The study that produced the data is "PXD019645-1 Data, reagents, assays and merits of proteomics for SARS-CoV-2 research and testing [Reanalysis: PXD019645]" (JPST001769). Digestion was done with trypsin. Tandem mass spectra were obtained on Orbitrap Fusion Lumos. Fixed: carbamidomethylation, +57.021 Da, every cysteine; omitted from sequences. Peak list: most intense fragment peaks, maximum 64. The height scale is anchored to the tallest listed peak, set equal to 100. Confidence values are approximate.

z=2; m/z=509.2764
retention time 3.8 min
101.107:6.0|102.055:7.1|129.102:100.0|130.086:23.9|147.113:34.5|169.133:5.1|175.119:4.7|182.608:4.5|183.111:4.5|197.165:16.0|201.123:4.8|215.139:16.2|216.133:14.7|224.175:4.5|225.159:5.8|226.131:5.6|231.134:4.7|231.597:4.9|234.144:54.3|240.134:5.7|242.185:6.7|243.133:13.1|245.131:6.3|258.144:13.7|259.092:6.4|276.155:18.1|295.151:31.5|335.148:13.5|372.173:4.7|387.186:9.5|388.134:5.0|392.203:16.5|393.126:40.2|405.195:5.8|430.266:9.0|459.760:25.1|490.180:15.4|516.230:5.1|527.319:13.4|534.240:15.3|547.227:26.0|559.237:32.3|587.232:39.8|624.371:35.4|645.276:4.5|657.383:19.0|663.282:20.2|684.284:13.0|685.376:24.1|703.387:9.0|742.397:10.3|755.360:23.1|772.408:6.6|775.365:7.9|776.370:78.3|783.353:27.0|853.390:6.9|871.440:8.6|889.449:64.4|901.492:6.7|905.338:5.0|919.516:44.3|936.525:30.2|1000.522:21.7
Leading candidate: KLLEEEEK (0.99)
Elemental formula: C44H76N10O17 | Calculated mass: 1016.5390 Da | Mass error: -0.7 ppm | Share of listed intensity explained: 43% | Cleavages seen: 7 of 7 | Measured neutral mass: 1016.538 Da | Order not shown by the fragments: none
Peak identities:
ion	m/z
y1	147.113
y2	276.155
y3	405.195
y4	534.240
y5	663.282
y6	776.370
y7	889.449
b2	242.185
b6	742.397
b7	871.440
y1-H2O	129.102
y1-NH3	130.086
y2-H2O	258.144
y3-H2O	387.186
y4-H2O	516.230
y5-H2O	645.276
b2-H2O	224.175
b2-NH3	225.159
b4-NH3 2+	234.144
a1	101.107
int(LEE)	372.173
int(EEE)	388.134
imm. E	102.055